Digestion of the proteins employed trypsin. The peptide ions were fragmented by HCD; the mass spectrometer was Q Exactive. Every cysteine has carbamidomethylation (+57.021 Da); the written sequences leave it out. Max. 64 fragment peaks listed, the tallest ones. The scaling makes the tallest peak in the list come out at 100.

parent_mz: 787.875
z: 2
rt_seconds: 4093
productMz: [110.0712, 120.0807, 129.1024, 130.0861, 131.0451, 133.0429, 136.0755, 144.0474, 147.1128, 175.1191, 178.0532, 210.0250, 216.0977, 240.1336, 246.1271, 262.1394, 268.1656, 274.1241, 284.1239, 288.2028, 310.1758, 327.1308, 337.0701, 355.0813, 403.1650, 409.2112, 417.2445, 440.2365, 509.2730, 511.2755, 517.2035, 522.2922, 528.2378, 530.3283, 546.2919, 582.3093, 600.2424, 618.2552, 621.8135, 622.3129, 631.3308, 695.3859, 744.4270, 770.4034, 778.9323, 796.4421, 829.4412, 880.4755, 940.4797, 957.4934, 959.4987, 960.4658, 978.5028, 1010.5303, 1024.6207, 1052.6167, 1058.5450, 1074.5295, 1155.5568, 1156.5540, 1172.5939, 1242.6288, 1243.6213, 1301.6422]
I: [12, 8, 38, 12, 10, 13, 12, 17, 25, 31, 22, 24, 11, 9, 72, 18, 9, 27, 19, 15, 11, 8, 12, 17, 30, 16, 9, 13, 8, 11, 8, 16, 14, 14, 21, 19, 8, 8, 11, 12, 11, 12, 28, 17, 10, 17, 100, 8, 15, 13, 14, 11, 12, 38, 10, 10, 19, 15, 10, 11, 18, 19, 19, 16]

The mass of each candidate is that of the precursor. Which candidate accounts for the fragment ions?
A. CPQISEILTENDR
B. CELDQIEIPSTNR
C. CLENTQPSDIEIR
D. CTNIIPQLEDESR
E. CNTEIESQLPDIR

The answer is C.

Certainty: very strong
Fragment ions:
175.12 → y1
288.20 → y2
417.24 → y3
530.33 → y4
829.44 → y7
957.49 → y8
1058.55 → y9
1172.59 → y10
1301.64 → y11
274.12 → b2
403.17 → b3
517.20 → b4
618.26 → b5
940.48 → y8-NH3
1155.56 → y10-NH3
600.24 → b5-H2O
133.04 → a1
246.13 → a2
1156.55 → y10-NH3 M+1